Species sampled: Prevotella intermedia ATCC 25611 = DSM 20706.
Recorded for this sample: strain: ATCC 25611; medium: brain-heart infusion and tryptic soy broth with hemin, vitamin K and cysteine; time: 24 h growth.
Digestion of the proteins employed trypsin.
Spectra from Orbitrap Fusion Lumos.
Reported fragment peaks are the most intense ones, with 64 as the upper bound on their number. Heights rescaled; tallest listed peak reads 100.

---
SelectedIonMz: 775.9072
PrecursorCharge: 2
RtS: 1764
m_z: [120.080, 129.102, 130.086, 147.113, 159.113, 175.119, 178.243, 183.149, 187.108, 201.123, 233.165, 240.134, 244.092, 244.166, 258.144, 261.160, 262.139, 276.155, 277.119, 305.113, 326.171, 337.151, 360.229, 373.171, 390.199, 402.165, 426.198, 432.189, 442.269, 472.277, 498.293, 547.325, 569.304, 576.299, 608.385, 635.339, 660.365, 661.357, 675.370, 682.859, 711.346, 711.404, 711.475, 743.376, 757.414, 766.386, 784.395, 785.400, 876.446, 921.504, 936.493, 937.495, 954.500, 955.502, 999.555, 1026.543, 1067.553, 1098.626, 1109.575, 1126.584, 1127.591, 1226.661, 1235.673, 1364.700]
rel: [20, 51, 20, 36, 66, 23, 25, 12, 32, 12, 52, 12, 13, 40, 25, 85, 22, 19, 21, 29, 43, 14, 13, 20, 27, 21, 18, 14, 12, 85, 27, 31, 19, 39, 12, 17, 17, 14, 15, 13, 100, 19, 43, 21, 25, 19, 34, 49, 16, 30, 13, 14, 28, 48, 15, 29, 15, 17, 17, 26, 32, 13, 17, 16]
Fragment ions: 120.080 is immonium F | 129.102 is y1-H2O | 130.086 is y1-NH3 | 147.113 is y1 | 159.113 is a2 | 187.108 is b2 | 258.144 is y2-H2O | 276.155 is y2 | 373.171 is b4 | 390.199 is y3 | 576.299 is y5 | 675.370 is y6 | 682.859 is y12++ | 757.414 is y7-NH3 | 876.446 is b8 | 921.504 is y8 | 1235.673 is y11 | 1364.700 is y12
Shortlist:
1) SVEGEKFVVSVNEK (prob. 0.99)
Calculated mass: 1549.7988 Da | Precursor error: +0.7 ppm | Intensity explained: 28% | Backbone bonds with an ion: 9 of 13 | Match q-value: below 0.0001 | From protein: Ribosome maturation factor RimP (rimP, A0A1P8JI67) | Protein positions: 109-122 | Species: Prevotella intermedia | Observed mass: 1549.800 Da | Order taken from the database: S1-V2, E5-K6, F7-V8, S10-V11